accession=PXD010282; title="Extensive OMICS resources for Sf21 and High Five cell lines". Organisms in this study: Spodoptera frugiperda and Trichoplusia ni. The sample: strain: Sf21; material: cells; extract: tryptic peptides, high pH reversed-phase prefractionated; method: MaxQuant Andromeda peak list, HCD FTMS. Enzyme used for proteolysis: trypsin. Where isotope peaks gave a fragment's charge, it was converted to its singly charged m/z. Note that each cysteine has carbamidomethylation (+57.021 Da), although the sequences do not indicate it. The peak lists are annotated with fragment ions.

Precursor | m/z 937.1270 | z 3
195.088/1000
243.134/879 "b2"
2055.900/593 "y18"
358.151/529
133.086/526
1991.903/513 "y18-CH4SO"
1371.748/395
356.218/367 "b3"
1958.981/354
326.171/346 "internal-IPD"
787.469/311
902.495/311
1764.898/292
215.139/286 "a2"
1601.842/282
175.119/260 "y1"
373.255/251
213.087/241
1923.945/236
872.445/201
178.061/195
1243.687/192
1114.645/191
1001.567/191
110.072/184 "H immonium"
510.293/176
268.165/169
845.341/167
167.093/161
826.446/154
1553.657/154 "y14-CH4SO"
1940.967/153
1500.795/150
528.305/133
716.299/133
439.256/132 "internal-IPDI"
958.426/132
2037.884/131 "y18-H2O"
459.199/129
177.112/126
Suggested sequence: LEIITAIPDIIGDQEHDNVANEM(+15.99)SR [tentative]
Measured neutral mass: 2808.359 Da